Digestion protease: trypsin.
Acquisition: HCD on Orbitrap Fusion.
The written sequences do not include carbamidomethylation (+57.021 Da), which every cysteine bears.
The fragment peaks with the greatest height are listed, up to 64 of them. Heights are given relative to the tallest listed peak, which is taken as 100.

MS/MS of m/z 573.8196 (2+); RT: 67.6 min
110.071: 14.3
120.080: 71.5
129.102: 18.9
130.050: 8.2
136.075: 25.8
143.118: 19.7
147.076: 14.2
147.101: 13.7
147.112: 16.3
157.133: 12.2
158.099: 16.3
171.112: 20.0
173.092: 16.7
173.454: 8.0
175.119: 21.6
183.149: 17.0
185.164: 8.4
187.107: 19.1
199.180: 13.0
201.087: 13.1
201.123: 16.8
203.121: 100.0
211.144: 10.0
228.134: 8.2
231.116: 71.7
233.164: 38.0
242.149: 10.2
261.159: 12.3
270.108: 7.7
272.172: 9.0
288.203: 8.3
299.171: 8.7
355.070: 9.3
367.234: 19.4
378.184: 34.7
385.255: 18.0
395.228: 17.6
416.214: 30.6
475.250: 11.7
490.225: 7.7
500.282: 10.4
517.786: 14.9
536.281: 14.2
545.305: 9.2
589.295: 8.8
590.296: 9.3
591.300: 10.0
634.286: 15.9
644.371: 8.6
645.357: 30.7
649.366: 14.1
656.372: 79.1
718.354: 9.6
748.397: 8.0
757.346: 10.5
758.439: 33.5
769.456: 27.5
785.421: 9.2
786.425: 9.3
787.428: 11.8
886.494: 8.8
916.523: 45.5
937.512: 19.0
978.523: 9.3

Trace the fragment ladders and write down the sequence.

For the precursor at m/z 573.8196 in charge state 2+, the neutral mass is 1145.625 Da.

y ions in order from the C-terminus, measured from water plus a proton (19.018):
y1 175.119: +156.101 = R
y2 272.172: +97.053 = P
y3 385.255: +113.083 = L/I
y4 500.282: +115.027 = D
y 656.372: +156.090 = a gap that may be R, or G + V (this step gives no order)
y 769.456: +113.084 = L/I
y 916.523: +147.067 = F
Beyond the last y ion, up to the whole peptide (MH+): 230.11 = a gap that may be E + T, or M + V (this step gives no order)

In the b series, reading runs from the N-terminus and begins at a proton (1.007):
b2 231.116: +230.109 = a gap that may be E + T, or M + V (this step gives no order)
b3 378.184: +147.068 = F

These steps get as far as [230.109 Da]FL[156.090 Da]DLPR, leaving the gaps open. Read L as L or I.

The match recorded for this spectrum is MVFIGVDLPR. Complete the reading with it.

MV weighs 230.109, for the gap of 230.109.
GV weighs 156.090, for the gap of 156.090.
Whole peptide: calculated 1145.627 Da, measured 1145.625.

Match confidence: 99%
Annotated peaks:
- imm F, 120.08
- y1, 175.12
- a2, 203.12
- b2, 231.12
- y2, 272.17
- b3, 378.18
- y3, 385.26
- y4, 500.28
- y6, 656.37
- y7, 769.46
- y8, 916.52